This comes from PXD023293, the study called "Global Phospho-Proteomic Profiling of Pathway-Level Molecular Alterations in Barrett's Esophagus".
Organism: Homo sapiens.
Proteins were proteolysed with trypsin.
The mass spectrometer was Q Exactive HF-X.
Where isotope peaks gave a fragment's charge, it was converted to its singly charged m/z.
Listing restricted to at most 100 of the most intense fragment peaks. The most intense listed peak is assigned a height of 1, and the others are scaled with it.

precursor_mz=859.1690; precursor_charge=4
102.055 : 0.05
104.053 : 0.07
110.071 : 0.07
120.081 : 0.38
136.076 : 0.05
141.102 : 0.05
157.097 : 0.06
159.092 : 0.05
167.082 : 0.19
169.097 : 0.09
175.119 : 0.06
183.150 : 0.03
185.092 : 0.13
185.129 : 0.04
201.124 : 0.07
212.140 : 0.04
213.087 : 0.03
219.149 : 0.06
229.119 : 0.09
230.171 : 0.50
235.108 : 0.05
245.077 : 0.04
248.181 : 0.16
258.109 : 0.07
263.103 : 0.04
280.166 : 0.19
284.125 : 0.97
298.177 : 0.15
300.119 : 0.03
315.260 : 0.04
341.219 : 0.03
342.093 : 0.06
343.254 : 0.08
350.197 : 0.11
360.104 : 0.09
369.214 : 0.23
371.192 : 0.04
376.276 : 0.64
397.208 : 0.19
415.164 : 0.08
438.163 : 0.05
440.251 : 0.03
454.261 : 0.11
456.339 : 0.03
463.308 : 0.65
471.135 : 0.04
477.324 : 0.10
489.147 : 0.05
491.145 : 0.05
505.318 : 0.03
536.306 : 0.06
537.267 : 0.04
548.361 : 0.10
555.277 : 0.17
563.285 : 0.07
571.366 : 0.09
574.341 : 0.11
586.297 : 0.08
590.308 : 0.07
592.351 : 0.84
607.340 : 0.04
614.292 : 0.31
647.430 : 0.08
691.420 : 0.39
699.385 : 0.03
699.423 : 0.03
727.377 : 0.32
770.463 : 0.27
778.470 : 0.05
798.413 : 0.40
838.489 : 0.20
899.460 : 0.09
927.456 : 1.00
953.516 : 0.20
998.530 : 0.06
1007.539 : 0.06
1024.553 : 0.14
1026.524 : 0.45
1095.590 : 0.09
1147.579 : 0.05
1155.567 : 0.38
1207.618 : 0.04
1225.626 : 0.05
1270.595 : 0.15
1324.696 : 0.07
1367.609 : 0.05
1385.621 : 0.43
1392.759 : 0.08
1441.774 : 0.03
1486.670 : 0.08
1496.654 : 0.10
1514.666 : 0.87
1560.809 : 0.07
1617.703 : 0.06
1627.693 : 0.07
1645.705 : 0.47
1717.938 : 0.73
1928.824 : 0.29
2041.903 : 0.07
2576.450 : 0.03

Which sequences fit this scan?
(tmt)-SHC(cam)IAEVEN(deam)DEMPADLPSLAADFVESK(tmt) 99%

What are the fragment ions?
y1 +K(tmt) at 376.276; y2 +S at 463.308; y3 +E at 592.351; y4 +V at 691.420; y5 +F at 838.489; y6 +D at 953.516; y7 +A at 1024.553; y8 +A at 1095.590; y11 +PSL at 1392.759; b2 +(tmt)-SH at 454.261; b3 +C(cam) at 614.292; b4 +I at 727.377; b5 +A at 798.413; b6 +E at 927.456; b7 +V at 1026.524; b8 +E at 1155.567; b9 +N(deam) at 1270.595; b10 +D at 1385.621; b11 +E at 1514.666; b12 +M at 1645.705; b15 +PAD at 1928.824; b16 +L at 2041.903; y3-H2O at 574.341; b10-H2O at 1367.609; b11-H2O at 1496.654; b12-H2O at 1627.693; a3 at 586.297; a4 at 699.385; a6 at 899.460; a7 at 998.530; a11 at 1486.670; a12 at 1617.703; int PA-CO at 141.102; int PS-CO at 157.097; int PS-H2O at 167.082; int PA at 169.097; int PS at 185.092; int IA at 185.129; int SL at 201.124; int EV at 229.119; int DF-CO at 235.108; int EN(deam) at 245.077; int AAD at 258.109; int DF at 263.103; int LPS-H2O at 280.166; int PAD at 284.125; int LPS at 298.177; int EN(deam)D-H2O at 342.093; int EN(deam)D at 360.104; int PSLA at 369.214; int LAAD at 371.192; int PADL at 397.208; int MPAD at 415.164; int PSLAA at 440.251; int EN(deam)DE at 489.147; int N(deam)DEM at 491.145; int PSLAAD at 555.277; immonium E at 102.055; immonium M at 104.053; immonium H at 110.071; immonium F at 120.081; intact tag at 230.171

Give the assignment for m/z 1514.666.
m/z: 1514.666 | Ion: b11 | Description: the first 11 residues (SHCIAEVENDE), charge 1+